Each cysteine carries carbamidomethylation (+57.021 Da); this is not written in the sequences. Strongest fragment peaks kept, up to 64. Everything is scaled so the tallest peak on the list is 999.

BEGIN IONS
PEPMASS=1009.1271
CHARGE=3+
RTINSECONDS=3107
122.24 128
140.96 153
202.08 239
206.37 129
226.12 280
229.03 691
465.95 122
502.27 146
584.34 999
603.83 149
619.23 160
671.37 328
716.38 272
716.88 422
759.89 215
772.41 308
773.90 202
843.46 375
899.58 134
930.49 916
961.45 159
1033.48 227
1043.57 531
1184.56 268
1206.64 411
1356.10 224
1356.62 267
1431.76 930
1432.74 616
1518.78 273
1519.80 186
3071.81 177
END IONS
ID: GGSLGCQTEADSDTQSPQYLSATSPPKDK
Chance of being right: 90%
Modifications: only the fixed ones
Calculated monoisotopic mass: 3024.3618 Da
Mass error: -0.8 ppm
Explained intensity: 66%
Backbone bonds with an ion: 11 of 28
Protein's organism: Homo sapiens
Precursor neutral mass: 3024.359 Da
Residues whose order the peaks leave open: G1-S3, G5-Q15, P17-Q18, P25-K29
Fragment ions:
202.08: b(3)
226.12: internal PQ
502.27: internal PQYL
584.34: y(5)
603.83: y(11)++
671.37: y(6)
716.38: y(13)++
716.88: y(13)++ iso1
759.89: y(14)++
772.41: y(7)
843.46: y(8)
930.49: y(9)
1043.57: y(10)
1206.64: y(11)
1356.10: y(25)++
1431.76: y(13)
1518.78: y(14)

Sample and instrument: Taxon: Homo sapiens. 1% sarkosyl extraction of frontal cortex, 100,000g pellet, trypsin or Lys-N digestion, stable isotope labelled standards, label-free LC-MS/MS on Orbitrap. Recorded for this sample: material: frontal cortex; clinical group: Alzheimer's disease. Protease: trypsin. Spectra from Orbitrap Eclipse, fragmentation method HCD.